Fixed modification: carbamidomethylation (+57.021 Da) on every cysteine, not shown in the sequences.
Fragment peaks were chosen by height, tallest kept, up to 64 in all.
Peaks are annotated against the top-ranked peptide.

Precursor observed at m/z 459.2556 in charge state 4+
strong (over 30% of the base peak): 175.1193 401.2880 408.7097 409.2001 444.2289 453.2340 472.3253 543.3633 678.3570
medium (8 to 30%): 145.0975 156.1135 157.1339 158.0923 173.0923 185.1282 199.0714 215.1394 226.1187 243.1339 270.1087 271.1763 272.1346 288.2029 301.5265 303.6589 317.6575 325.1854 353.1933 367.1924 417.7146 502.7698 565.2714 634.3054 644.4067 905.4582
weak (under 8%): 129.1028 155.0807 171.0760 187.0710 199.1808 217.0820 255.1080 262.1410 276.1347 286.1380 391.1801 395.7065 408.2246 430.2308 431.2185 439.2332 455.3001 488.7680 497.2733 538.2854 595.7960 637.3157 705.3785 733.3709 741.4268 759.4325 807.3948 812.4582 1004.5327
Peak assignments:
- y1, 175.1193
- y2, 288.2029
- y3, 401.2880
- y4, 472.3253
- y5, 543.3633
- y6, 644.4067
- y7, 759.4325
- b2, 272.1346
- b3, 409.2001
- b5, 634.3054
- b5++, 317.6575
- b6, 733.3709
- b6++, 367.1924
- b7++, 417.7146
- b8, 905.4582
- b8++, 453.2340
- b9, 1004.5327
- b9++, 502.7698
- b10++, 538.2854
- b11++, 595.7960
- b12+++, 431.2185
- y1-NH3, 158.0923
- y2-NH3, 271.1763
- y4-NH3, 455.3001
- y7-H2O, 741.4268
- y8-H2O, 812.4582
- b2-NH3, 255.1080
- b3-H2O, 391.1801
- b7-H2O++, 408.7097
- b8-H2O++, 444.2289
- b12-H2O++, 637.3157
- a6, 705.3785
- int(TA-CO), 145.0975
- int(TA-H2O), 155.0807
- int(AL-CO), 157.1339
- int(TA), 173.0923
- int(AL), 185.1282
- int(AD), 187.0710
- int(DT-H2O), 199.0714
- int(DT), 217.0820
- int(PQ), 226.1187
- int(VAD), 286.1380
- int(PQV), 325.1854
- int(PQVTA), 497.2733
Candidate: DRHPQVTAVADTAALIR
How sure: 99%
Modified residues: none
Molecular formula: C78H132N26O25
Precursor error: +4.1 ppm
Matched intensity: 80%
Bond coverage: 14 of 16
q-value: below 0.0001
Measured neutral mass: 1832.993 Da

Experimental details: Taxonomy: Streptomyces peucetius subsp. caesius. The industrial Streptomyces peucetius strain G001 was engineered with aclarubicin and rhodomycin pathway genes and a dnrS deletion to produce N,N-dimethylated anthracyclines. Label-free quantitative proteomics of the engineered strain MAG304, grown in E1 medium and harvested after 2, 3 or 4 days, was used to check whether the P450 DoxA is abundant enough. Proteins were cut into peptides with trypsin. How were the spectra acquired? On Q Exactive HF, using HCD.